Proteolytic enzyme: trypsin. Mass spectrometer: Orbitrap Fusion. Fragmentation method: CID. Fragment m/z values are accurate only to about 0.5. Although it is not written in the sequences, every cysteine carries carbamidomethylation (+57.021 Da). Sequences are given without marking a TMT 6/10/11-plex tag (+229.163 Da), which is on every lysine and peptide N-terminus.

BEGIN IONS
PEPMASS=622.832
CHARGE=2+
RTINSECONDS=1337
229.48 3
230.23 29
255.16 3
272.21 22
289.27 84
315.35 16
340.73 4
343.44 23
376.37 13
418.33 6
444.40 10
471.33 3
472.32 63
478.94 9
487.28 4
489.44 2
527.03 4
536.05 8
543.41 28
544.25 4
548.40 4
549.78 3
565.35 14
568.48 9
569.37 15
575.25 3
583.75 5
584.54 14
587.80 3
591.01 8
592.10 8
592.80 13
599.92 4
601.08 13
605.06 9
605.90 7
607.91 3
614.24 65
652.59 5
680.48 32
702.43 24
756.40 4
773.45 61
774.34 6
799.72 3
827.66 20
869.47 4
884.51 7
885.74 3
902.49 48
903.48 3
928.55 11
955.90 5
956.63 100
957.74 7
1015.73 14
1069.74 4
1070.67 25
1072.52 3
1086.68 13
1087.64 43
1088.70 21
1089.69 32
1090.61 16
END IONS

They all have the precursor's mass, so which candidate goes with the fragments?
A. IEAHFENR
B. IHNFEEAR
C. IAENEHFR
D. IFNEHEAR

Best fit: A
Match counts for b and y ions: 16 for A, 4 for B, 7 for C and 4 for D.

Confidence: confident
Fragment matches: y2-NH3 at 272.21 | y2 at 289.27 | a1 at 315.35 | b1 at 343.44 | y3 at 418.33 | a2 at 444.40 | b2 at 472.32 | b6++ at 478.94 | b7++ at 536.05 | b3 at 543.41 | b3 13C at 544.25 | y4-NH3 at 548.40 | y4 at 565.35 | precursor-H2O++ at 614.24 | b4 at 680.48 | y5 at 702.43 | y6-NH3 at 756.40 | y6 at 773.45 | y6 13C at 774.34 | b5 at 827.66 | y7-H2O at 884.51 | y7 at 902.49 | y7 13C at 903.48 | a6 at 928.55 | b6 at 956.63 | b6 13C at 957.74 | b7 at 1070.67